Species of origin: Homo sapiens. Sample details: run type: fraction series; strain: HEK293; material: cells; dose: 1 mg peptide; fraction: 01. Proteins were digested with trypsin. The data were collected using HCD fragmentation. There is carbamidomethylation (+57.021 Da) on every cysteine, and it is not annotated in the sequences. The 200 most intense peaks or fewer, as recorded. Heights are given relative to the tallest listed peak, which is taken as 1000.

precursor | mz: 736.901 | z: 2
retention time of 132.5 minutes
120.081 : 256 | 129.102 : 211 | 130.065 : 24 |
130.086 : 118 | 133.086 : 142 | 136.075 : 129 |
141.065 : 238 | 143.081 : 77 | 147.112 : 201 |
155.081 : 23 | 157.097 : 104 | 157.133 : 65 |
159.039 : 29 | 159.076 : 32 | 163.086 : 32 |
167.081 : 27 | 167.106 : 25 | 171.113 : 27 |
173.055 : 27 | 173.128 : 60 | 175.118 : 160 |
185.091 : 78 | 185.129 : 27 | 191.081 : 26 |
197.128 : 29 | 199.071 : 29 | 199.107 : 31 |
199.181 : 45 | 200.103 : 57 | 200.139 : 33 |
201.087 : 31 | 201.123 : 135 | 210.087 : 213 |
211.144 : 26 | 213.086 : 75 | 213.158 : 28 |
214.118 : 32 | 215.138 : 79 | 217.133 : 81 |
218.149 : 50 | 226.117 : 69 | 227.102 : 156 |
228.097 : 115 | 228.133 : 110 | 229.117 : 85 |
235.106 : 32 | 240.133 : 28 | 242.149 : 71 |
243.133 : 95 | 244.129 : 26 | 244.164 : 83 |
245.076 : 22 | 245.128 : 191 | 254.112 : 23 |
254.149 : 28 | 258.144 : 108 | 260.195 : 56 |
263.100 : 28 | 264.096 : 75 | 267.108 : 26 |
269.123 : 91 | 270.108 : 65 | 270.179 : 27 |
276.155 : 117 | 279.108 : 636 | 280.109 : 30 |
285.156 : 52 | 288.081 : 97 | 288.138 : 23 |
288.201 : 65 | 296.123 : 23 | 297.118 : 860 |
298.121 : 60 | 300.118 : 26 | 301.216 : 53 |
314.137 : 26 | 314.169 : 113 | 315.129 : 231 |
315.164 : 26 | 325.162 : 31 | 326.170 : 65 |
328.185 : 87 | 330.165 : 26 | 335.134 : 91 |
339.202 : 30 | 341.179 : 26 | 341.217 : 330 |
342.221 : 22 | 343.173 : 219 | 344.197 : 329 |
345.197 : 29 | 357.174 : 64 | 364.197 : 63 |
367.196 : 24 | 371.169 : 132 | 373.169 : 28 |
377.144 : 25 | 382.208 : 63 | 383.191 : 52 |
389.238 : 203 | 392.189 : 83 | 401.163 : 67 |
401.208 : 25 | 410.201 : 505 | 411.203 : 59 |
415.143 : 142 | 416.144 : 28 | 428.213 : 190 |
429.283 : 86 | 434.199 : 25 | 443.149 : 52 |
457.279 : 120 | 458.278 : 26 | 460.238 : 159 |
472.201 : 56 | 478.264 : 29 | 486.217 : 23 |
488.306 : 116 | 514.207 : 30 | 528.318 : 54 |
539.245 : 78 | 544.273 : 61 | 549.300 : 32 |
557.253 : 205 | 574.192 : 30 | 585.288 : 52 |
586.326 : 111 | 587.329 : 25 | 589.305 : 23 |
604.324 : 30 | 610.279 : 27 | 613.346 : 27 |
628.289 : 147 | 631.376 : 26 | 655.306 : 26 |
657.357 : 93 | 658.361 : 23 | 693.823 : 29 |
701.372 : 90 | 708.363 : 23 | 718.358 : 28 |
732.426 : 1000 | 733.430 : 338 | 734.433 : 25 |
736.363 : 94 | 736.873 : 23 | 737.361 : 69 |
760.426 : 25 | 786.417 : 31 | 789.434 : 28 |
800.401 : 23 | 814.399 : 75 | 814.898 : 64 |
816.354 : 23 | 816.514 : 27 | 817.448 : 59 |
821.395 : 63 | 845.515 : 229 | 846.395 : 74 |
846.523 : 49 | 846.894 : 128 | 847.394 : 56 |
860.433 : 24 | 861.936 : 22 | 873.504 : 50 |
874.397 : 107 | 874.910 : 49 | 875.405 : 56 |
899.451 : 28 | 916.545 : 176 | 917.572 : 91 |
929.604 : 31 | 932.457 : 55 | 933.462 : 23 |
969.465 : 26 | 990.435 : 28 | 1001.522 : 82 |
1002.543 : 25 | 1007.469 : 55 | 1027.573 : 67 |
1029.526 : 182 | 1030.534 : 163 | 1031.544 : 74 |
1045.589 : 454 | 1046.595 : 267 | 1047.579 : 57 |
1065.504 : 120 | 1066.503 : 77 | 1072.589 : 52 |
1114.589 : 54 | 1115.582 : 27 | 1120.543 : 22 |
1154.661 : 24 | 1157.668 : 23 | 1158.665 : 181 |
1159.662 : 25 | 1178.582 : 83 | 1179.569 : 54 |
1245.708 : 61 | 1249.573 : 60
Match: (+43.01)-PSSIEAIPFVIEK [confident, 99%]
Elemental formula: C68H109N15O21 | Monoisotopic mass: 1471.7922 Da | Intensity explained: 50% | Observed mass: 1471.787 Da | Order not fixed by the main ion series: P8-F9
Ions assigned: 120.081 imm F; 129.102 y_1-H2O; 130.086 y_1-NH3; 141.065 b_1; 147.112 y_1; 157.133 AI-CO internal; 173.128 SI-CO internal; 185.129 AI internal; 200.103 a_2; 201.087 EA internal; 201.123 SI internal; 210.087 b_2-H2O; 211.144 IP internal; 213.158 VI internal; 215.138 IE-CO internal; 217.133 PF-CO internal; 228.097 b_2; 243.133 IE internal; 245.128 PF internal; 258.144 y_2-H2O; 276.155 y_2; 297.118 b_3-H2O; 298.121 b_3-H2O isotope; 314.169 IEA internal; 315.129 b_3; 330.165 SIE internal; 344.197 PFV internal; 345.197 PFV internal isotope; 389.238 y_3; 410.201 b_4-H2O; 411.203 b_4-H2O isotope; 428.213 b_4; 457.279 IPFV internal; 458.278 IPFV internal isotope; 488.306 y_4; 539.245 b_5-H2O; 557.253 b_5; 586.326 PFVIE internal; 587.329 PFVIE internal isotope; 610.279 b_6-H2O; 628.289 b_6; 732.426 y_6; 733.430 y_6 isotope; 734.433 y_6 2nd isotope; 845.515 y_7; 846.523 y_7 isotope; 916.545 y_8; 1027.573 y_9-H2O; 1045.589 y_9; 1046.595 y_9 isotope; 1158.665 y_10; 1159.662 y_10 isotope; 1245.708 y_11